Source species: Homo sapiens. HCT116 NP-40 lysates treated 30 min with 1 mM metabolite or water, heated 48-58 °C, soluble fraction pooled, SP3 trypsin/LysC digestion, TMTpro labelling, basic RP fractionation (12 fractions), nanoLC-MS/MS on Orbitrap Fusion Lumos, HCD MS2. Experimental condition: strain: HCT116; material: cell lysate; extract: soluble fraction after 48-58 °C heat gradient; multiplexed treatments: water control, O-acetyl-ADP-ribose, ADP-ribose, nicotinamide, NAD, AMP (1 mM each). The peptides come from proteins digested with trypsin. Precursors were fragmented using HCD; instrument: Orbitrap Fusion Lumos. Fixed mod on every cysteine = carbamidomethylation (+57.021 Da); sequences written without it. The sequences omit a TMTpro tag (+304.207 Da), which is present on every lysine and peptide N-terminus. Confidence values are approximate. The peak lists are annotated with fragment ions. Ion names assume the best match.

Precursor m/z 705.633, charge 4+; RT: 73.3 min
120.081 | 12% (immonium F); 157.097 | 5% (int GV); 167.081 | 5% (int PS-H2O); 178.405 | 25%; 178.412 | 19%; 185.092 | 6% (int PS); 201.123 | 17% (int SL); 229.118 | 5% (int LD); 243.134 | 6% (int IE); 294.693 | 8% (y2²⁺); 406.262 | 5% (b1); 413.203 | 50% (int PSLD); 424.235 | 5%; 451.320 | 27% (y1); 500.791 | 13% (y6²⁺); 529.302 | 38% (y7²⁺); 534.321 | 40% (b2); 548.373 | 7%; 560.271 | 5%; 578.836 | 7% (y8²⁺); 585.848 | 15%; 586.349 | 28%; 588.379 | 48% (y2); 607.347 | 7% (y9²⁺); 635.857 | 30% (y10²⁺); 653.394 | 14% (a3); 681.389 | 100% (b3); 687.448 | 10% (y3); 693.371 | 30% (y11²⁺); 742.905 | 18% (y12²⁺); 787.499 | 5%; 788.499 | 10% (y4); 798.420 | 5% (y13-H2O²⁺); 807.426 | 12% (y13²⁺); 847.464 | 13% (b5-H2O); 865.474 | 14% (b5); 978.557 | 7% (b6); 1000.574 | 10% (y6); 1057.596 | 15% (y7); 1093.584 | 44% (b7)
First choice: TQFPSLDIEVDGGVGPDTVHK
ID confidence: 0.99
Modified residues: only the fixed ones | Elemental formula: C113[13C]14H201N27[15N]4O40 | Monoisotopic mass: 2818.4998 Da | Matched intensity: 85% | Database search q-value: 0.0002 | Precursor neutral mass: 2818.503 Da | Order not fixed by the main ion series: P4-S5, P16-D17